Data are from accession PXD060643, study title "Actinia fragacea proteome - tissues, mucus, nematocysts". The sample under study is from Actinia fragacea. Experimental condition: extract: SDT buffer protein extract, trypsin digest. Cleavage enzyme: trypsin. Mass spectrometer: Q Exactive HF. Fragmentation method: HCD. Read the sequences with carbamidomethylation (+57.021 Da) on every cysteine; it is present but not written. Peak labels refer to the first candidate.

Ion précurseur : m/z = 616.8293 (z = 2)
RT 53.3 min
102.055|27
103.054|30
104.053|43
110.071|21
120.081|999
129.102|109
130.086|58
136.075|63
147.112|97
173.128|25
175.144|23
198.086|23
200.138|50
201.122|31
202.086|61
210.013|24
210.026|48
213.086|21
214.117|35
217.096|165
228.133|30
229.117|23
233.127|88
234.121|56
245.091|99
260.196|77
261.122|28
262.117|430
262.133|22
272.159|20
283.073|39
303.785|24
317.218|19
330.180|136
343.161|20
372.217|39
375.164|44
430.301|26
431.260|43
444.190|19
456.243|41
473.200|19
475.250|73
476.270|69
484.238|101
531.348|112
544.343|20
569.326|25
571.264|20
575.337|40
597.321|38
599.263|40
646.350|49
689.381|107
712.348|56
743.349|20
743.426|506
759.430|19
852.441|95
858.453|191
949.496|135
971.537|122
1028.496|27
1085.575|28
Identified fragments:
- Imm-F, 120.081
- y1-H2O, 129.102
- y1-NH3, 130.086
- y1, 147.112
- internal-NI-CO, 200.138
- internal-ID-CO, 201.122
- internal-DP, 213.086
- internal-NI, 228.133
- internal-ID, 229.117
- a2, 234.121
- b2-NH3, 245.091
- y2, 260.196
- b2, 262.117
- internal-TGL, 272.159
- internal-NID, 343.161
- y7²⁺, 372.217
- y4, 430.301
- b4-NH3, 473.200
- internal-PDTGL, 484.238
- y5, 531.348
- internal-PDTGLI, 597.321
- y7, 743.426
- y8, 858.453
- y9, 971.537
- y10, 1085.575
Best hit: FNIDPDTGLIK
Reliability: very strong
Other contenders: none in contention
Calculated monoisotopic mass: 1231.6449 Da
Bond coverage: 8 of 10
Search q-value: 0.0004
From protein: Protocadherin-like protein (LOC116305706, A0A6P8J133)